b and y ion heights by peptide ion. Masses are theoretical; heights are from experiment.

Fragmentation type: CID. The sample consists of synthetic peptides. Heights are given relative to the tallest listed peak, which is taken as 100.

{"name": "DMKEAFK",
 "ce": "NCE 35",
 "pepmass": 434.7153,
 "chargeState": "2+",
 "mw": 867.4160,
 "mz": [147.113,247.075,288.128,294.181,311.682,361.663,365.218,375.170,377.202,494.261,504.212,575.249,622.356,722.318,753.396],
 "intensity": [3,2,1,3,4,1,5,1,100,13,3,2,22,5,1],
 "label": ["y1+","b2+","b5++","y2+","y5++","b6++","y3+","b3+","y6++","y4+","b4+","b5+","y5+","b6+","y6+"]}

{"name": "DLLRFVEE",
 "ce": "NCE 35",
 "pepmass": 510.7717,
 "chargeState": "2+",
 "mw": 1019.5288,
 "mz": [148.060,229.118,277.103,323.190,340.174,342.202,372.724,376.171,396.716,437.245,453.258,498.303,523.240,645.372,679.341,744.440,792.425,873.483,905.509],
 "intensity": [8,12,22,1,1,3,3,4,2,38,2,17,9,10,17,100,26,83,1],
 "label": ["y1+","b2+","y2+","b5++","y5++","b3+","b6++","y3+","y6++","b7++","y7++","b4+","y4+","b5+","y5+","b6+","y6+","b7+","y7+"]}

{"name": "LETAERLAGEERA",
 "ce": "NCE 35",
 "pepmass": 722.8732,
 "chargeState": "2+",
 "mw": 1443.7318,
 "mz": [243.134,246.156,316.654,344.182,375.199,407.227,442.745,451.246,471.256,504.241,515.767,535.777,544.261,551.286,561.263,600.299,601.810,632.300,666.331,678.349,700.362,745.384,813.446,884.484,901.485,941.505,1030.528,1070.548,1101.565,1199.590,1202.612],
 "intensity": [2,8,1,2,42,2,2,30,1,2,2,1,5,4,12,1,100,14,5,20,23,15,6,19,1,6,1,77,1,18,1],
 "label": ["b2+","y2+","y6++","b3+","y3+","b7++","b8++","y8++","b9++","y4+","y9++","b10++","b5+","y10++","y5+","b11++","y11++","y6+","y12++","b12++","b6+","y7+","b7+","b8+","y8+","b9+","y9+","b10+","y10+","b11+","y11+"]}

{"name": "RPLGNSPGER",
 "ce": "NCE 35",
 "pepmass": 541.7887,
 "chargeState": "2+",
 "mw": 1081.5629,
 "mz": [175.119,254.161,269.658,273.138,304.162,313.174,330.159,361.701,367.245,390.212,415.212,424.267,458.236,463.738,538.310,545.268,625.342,659.311,716.332,722.394,779.416,829.416,908.458,926.469],
 "intensity": [19,9,1,2,4,1,2,5,3,2,5,7,11,100,2,3,25,6,13,3,10,9,66,47],
 "label": ["y1+","b2+","b5++","y5++","y2+","b6++","y6++","b7++","b3+","b8++","y8++","b4+","y4+","y9++","b5+","y5+","b6+","y6+","y7+","b7+","b8+","y8+","b9+","y9+"]}

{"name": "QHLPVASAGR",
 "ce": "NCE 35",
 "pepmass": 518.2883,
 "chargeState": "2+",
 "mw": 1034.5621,
 "mz": [175.119,231.127,232.140,266.125,288.169,303.178,323.687,329.188,367.203,379.209,385.730,390.210,431.233,454.259,461.247,476.262,560.315,575.330,646.367,657.368,733.399,770.452,804.436,861.458,907.511],
 "intensity": [3,1,3,9,4,6,1,3,1,31,5,12,3,10,23,4,4,2,4,100,1,33,2,4,8],
 "label": ["y1+","y5++","y2+","b2+","b5++","y3+","b6++","y7++","b7++","b3+","y8++","y4+","b9++","y9++","y5+","b4+","y6+","b5+","b6+","y7+","b7+","y8+","b8+","b9+","y9+"]}

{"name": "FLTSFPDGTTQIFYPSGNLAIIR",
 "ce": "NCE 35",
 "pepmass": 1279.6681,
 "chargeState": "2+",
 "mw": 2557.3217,
 "mz": [401.287,449.239,472.324,585.408,596.308,682.390,693.361,699.451,746.420,756.473,808.388,843.505,847.467,865.409,875.978,933.491,940.557,966.457,982.018,1055.552,1067.504,1099.068,1103.621,1149.592,1195.563,1250.689,1308.647,1363.773,1455.715,1491.832,1592.880,1618.779,1693.927,1715.832,1750.949,1802.864,1865.976,1963.028,1973.928],
 "intensity": [1,1,1,1,1,1,1,2,1,4,1,2,2,1,1,1,100,2,53,8,1,4,35,4,4,40,3,13,5,4,7,15,4,1,8,1,3,24,1],
 "label": ["y3+","b4+","y4+","y5+","b5+","y12++","b6+","y6+","y13++","y7+","b7+","y8+","y15++","b8+","y16++","y17++","y9+","b9+","y18++","y19++","b10+","y20++","y10+","y21++","b11+","y11+","b12+","y12+","b13+","y13+","y14+","b14+","y15+","b15+","y16+","b16+","y17+","y18+","b18+"]}

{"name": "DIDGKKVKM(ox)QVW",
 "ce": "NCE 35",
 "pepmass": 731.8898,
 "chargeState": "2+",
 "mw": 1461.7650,
 "mz": [205.097,229.118,304.166,329.182,344.145,401.167,403.715,432.224,442.764,467.763,516.281,529.262,531.810,560.321,579.260,580.311,617.834,629.845,657.357,674.376,707.354,756.425,806.423,884.520,934.518,1031.555,1062.613,1119.634,1159.614,1234.661,1258.682],
 "intensity": [1,1,2,1,1,2,1,1,1,1,8,3,2,15,2,8,7,100,6,16,7,9,6,6,10,3,1,1,2,1,1],
 "label": ["y1+","b2+","y2+","b6++","b3+","b4+","y6++","y3+","b8++","y7++","b9++","b5+","y8++","y9++","y4+","b10++","y10++","b11++","b6+","y11++","y5+","b7+","y6+","b8+","y7+","b9+","y8+","y9+","b10+","y10+","b11+"]}

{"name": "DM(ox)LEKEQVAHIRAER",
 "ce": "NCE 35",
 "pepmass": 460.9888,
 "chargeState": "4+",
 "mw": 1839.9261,
 "mz": [175.119,177.771,215.466,261.152,263.070,266.154,284.831,304.162,317.149,317.854,322.696,360.540,375.199,376.154,381.671,391.225,399.857,403.555,426.744,437.552,446.253,476.278,489.267,489.586,495.234,505.196,513.265,526.962,530.753,540.307,556.279,599.282,604.828,633.291,644.384,655.824,668.876,733.875,762.334,769.393,781.443,863.457,890.392,989.461,1060.498],
 "intensity": [1,1,1,1,6,1,1,1,1,1,1,1,1,2,1,4,1,1,10,1,12,11,16,16,1,1,1,100,1,4,1,1,4,1,1,1,2,1,1,1,1,1,1,1,1],
 "label": ["y1+","y4+++","y5+++","y6+++","b2+","y4++","y7+++","y2+","b5++","y8+++","y5++","y9+++","y3+","b3+","b6++","y6++","b10+++","y10+++","y7++","b11+++","y11+++","y8++","y12+++","b12+++","b8++","b4+","b13+++","y13+++","b9++","y9++","b14+++","b10++","y10++","b5+","y5+","b11++","y11++","b12++","b6+","b13++","y6+","y14++","b7+","b8+","b9+"]}

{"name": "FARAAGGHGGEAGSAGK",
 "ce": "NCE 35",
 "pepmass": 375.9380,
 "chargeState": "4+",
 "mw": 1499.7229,
 "mz": [138.089,147.113,181.605,188.111,204.134,210.116,219.113,223.629,245.635,256.802,259.148,275.171,294.816,309.814,310.156,316.169,328.821,337.830,352.500,361.509,362.203,367.177,375.214,376.179,384.699,409.527,413.209,419.225,428.213,433.206,441.720,446.251,451.892,452.213,464.218,490.262,492.728,506.241,517.288,528.247,541.760,570.271,574.310,613.787,619.305,631.331,649.305,676.326,677.335,677.816,733.348,768.390,825.411],
 "intensity": [1,3,5,1,8,5,2,2,14,3,5,17,5,1,1,2,12,35,11,16,32,100,1,1,10,4,3,24,15,3,6,87,45,45,3,7,10,69,2,3,35,27,1,6,1,1,1,1,1,1,1,1,1],
 "label": ["y3++","y1+","y4++","b3++","y2+","y5++","b2+","b4++","y6++","b8+++","b5++","y3+","b10+++","y11+++","y7++","b7++","y12+++","b11+++","y13+++","b12+++","y4+","y9++","b3+","y14+++","b8++","b14+++","b9++","y5+","y15+++","b15+++","b10++","b4+","y16+++","b16+++","y11++","y6+","y12++","b11++","b5+","y13++","b12++","b13++","b6+","b14++","y7+","b7+","b15++","y8+","y16++","b16++","y9+","b8+","b9+"]}